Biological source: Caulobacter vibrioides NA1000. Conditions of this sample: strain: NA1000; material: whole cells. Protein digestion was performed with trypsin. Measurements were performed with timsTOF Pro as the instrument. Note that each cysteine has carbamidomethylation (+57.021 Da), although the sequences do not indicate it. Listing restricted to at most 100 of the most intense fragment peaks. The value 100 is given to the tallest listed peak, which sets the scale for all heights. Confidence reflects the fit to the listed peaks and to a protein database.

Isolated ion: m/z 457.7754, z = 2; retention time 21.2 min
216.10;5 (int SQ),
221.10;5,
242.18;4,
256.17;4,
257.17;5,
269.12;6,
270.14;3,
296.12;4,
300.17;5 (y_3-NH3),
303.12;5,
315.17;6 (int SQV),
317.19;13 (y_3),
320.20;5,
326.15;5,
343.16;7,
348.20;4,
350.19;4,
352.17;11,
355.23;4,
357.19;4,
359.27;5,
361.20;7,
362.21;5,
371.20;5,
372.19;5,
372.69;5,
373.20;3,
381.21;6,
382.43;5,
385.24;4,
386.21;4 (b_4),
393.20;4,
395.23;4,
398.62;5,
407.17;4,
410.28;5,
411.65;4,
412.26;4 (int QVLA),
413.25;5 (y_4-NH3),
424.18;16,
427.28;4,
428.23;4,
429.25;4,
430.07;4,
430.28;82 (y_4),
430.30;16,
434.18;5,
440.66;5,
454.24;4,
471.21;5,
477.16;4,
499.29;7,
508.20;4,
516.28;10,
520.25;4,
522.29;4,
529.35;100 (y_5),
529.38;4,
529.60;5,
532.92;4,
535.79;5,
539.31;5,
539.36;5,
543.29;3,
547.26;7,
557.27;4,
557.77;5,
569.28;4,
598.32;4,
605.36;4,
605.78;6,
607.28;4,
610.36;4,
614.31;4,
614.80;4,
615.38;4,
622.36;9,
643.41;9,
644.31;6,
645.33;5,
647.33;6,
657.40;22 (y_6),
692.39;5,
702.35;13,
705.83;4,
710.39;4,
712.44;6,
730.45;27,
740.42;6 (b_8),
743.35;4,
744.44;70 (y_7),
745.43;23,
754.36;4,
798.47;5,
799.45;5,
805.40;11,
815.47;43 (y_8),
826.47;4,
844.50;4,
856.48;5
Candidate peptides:
#1 VASQVLAAR	confident
Formula: C39H71N13O12 | Monoisotopic mass: 913.5345 Da | Precursor mass error: +1.9 ppm | Cleavages seen: 7 of 8 | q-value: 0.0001 | Protein: Heme:hemopexin-binding protein (CCNA_00639, A0A0H3C583) | Residues: 384-392 | Species: Caulobacter vibrioides | Observed mass: 913.536 Da | Stretches of unproven order: none
Looks chimeric with: ANSNVAVLK (2+, m/z 458.27): y_3 359.27, y_4 430.30, b_6 557.27, y_6 643.41, y_7 730.45